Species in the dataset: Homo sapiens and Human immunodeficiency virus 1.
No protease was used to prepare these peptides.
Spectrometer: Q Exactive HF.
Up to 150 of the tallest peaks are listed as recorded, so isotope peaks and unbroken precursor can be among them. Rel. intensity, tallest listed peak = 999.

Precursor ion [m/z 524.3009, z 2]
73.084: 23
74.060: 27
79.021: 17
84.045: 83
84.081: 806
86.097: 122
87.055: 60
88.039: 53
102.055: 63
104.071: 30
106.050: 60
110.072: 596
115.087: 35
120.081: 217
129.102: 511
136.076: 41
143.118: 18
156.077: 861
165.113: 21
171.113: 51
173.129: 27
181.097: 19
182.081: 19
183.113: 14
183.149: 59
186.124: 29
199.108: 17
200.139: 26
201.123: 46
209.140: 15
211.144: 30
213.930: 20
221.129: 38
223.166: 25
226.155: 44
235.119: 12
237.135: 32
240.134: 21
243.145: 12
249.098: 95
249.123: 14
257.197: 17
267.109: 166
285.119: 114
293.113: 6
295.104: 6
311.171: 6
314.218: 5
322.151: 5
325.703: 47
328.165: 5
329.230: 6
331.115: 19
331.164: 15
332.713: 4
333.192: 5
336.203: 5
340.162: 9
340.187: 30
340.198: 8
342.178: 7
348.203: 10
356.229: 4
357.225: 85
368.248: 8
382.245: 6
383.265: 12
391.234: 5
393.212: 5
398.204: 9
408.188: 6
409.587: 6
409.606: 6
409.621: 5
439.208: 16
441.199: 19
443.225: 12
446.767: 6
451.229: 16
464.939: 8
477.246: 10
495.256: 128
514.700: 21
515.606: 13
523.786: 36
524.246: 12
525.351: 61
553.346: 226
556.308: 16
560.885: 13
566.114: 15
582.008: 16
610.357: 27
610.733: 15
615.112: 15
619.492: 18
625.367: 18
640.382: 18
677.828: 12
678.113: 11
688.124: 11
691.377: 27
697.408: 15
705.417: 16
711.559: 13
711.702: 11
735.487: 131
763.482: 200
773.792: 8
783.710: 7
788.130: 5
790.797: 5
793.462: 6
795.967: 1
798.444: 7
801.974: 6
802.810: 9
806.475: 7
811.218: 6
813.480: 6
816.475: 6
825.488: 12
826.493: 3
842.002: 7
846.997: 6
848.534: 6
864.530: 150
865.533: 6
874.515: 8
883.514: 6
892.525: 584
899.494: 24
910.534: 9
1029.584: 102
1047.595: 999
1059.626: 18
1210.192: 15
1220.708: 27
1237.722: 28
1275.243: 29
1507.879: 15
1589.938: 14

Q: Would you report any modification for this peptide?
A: No, nothing to report.

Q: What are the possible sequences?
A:
  VTRPVPLEH [confident]

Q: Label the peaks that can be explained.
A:
156.077  y1
285.119  y2
398.204  y3
495.256  y4
691.377  y6
201.123  b2
357.225  b3
553.346  b5
325.703  b6(2+)
763.482  b7
382.245  b7(2+)
892.525  b8
446.767  b8(2+)
267.109  y2-H2O
477.246  y4-H2O
183.113  b2-H2O
340.198  b3-NH3
874.515  b8-H2O
173.129  a2
329.230  a3
525.351  a5
735.487  a7
864.530  a8
1047.595  prec
183.149  int. PL-CO
211.144  int. PL
340.187  int. PLE
74.060  Imm-T
84.045  Imm-E-H2O
86.097  Imm-L/I
102.055  Imm-E
110.072  Imm-H
865.533  a8 iso1
Probable co-eluting peptide: FTNKITSVH [z=2] - b2 249.123, y3 342.178, y4 443.225, y5 556.308, y7 798.444, y8 899.494